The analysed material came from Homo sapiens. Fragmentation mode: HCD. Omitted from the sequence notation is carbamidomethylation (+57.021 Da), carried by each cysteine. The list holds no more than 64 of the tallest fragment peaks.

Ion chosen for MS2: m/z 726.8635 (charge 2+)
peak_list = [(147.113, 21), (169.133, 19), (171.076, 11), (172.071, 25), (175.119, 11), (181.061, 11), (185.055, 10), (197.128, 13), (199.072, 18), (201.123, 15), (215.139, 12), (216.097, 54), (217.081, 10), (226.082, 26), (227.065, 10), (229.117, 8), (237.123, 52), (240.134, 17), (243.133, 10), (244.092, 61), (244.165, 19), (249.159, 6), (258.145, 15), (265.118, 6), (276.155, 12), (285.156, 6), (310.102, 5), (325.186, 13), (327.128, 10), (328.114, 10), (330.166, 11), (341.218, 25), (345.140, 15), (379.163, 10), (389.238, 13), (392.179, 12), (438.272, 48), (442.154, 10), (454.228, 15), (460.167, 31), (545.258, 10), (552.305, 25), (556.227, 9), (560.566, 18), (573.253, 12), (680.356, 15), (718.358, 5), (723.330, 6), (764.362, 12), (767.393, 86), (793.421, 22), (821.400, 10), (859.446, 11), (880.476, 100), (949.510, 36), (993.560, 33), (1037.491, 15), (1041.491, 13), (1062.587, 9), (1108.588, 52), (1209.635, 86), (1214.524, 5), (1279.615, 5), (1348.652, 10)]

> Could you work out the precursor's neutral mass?
That works out to 1451.712 Da: (m/z − 1.00728) × 2.

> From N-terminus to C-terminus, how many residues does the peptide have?
It contains 12 residues.

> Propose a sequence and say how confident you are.
NETDILSQYLEK - firm

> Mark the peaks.
147.113 -> y1, 199.072 -> TD-H2O internal, 201.123 -> LS internal, 215.139 -> LE-CO internal, 216.097 -> a2, 217.081 -> TD internal, 226.082 -> b2-H2O, 227.065 -> b2-NH3, 243.133 -> LE internal, 244.092 -> b2, 258.145 -> y2-H2O, 276.155 -> y2, 327.128 -> b3-H2O, 328.114 -> b3-NH3, 330.166 -> TDI internal, 345.140 -> b3, 379.163 -> SQY internal, 389.238 -> y3, 442.154 -> b4-H2O, 460.167 -> b4, 545.258 -> a5, 552.305 -> y4, 556.227 -> b5-NH3, 573.253 -> b5, 680.356 -> y5, 718.358 -> p-NH3 2+, 767.393 -> y6, 880.476 -> y7, 993.560 -> y8, 1108.588 -> y9, 1209.635 -> y10
Further peaks fit a co-eluting peptide: LDYLGVSYGLTPR (2+), giving 175.119 -> y1, 229.117 -> b2, 392.179 -> b3, 793.421 -> y7, 949.510 -> y9, 1062.587 -> y10